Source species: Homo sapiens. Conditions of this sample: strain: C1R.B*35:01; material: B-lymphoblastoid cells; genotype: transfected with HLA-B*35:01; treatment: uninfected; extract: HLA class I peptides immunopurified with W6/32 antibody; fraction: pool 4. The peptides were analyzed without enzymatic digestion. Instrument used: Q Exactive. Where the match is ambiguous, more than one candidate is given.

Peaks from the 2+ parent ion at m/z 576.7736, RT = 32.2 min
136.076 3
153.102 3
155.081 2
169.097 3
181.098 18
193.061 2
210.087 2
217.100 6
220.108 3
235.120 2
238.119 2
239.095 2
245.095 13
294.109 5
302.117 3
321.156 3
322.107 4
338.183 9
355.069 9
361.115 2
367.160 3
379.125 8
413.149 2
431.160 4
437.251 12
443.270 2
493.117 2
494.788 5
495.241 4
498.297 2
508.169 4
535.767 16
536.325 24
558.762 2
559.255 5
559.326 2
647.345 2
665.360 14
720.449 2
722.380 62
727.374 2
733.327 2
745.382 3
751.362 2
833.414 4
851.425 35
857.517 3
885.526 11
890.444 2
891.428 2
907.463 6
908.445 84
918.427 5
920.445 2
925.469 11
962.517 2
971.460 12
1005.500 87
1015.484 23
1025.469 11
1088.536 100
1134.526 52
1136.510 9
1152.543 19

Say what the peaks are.
y2 +RY (338.183), y3 +V (437.251), y5 +EV (665.360), y6 +G (722.380), y7 +E (851.425), y8 +G (908.445), y9 +P (1005.500), b2 +M[Oxidation]P (245.095), b3 +G (302.117), b4 +E (431.160), b9 (971.460), y2-NH3 (321.156), y5-H2O (647.345), y7-H2O (833.414), y8-H2O (890.444), y8-NH3 (891.428), b2-CH4SO (181.098), b3-CH4SO (238.119), b4-CH4SO (367.160), b4-H2O (413.149), b8-CH4SO (751.362), b9-CH4SO (907.463), a2 (217.100), internal PG (155.081), Imm-Y (136.076)

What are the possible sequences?
M[Oxidation]PGEGEVVRY (firm, 99%)